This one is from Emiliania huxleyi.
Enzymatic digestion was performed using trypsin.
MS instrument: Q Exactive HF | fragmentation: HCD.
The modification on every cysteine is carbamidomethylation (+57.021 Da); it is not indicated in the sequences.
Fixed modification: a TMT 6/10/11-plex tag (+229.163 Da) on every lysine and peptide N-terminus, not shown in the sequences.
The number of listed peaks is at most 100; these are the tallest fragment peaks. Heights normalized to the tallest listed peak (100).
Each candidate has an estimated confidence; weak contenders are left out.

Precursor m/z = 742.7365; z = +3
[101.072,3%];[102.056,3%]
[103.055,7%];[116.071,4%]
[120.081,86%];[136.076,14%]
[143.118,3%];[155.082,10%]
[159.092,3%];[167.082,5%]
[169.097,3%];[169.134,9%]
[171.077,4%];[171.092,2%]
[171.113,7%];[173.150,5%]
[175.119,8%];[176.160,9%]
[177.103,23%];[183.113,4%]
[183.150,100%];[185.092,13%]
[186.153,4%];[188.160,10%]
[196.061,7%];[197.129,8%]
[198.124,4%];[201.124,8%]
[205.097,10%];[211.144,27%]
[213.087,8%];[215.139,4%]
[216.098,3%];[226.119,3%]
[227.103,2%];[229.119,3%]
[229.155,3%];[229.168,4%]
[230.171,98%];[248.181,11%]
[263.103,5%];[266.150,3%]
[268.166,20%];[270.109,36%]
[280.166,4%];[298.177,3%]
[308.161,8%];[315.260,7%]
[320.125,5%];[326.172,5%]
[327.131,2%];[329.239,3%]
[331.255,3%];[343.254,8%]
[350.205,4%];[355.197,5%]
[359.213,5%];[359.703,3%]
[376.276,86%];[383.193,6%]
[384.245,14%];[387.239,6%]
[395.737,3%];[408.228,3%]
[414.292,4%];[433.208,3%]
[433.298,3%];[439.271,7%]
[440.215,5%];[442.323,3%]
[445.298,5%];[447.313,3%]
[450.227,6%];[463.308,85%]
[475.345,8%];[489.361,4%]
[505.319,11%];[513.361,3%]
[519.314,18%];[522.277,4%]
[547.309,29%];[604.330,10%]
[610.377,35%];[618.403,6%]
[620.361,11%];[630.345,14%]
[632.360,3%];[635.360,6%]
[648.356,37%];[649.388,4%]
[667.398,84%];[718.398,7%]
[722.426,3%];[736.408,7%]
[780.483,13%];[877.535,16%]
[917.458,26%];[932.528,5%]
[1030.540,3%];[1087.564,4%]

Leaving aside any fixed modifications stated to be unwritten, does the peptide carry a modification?
Nope.

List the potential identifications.
PGYTPGDLGFDPLGFSK
Assignment confidence: near certain, 99%

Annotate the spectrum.
  183.150 internal-PL-CO
  230.171 cleaved tag
  120.081 imm. F
  376.276 y1
  463.308 y2
  667.398 y4
  648.356 b4
  270.109 internal-PGD
  610.377 y3
  547.309 b3
  211.144 internal-PL
  917.458 b7
  177.103 internal-GF-CO
  268.166 internal-PLG
  519.314 a3
  877.535 y6
  630.345 b4-H2O
  136.076 imm. Y
  384.245 b2
  185.092 internal-DP-CO
  780.483 y5
  620.361 a4
  155.082 internal-PG
  205.097 internal-GF
  213.087 internal-DP
  201.124 internal-DL-CO
  171.113 internal-LG
  439.271 y6^2
  383.193 internal-PGDL
  263.103 internal-FD
  445.298 y2-H2O
  440.215 internal-PGDLG
  320.125 internal-GFD
  326.172 internal-DPL
  1087.564 b9
  649.388 y4-H2O
  1030.540 b8
  433.208 internal-DLGF
  143.118 internal-LG-CO
  229.119 internal-DL

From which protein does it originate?
Light harvesting protein (Lhcf75, R1EFU9), residues 157 to 173.

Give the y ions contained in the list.
y1, y2, y3, y4, y5 and y6.

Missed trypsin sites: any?
The peptide contains none.

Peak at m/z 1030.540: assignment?
Assignment for m/z 1030.540: b8, i.e. the first 8 residues (PGYTPGDL), charge 1+.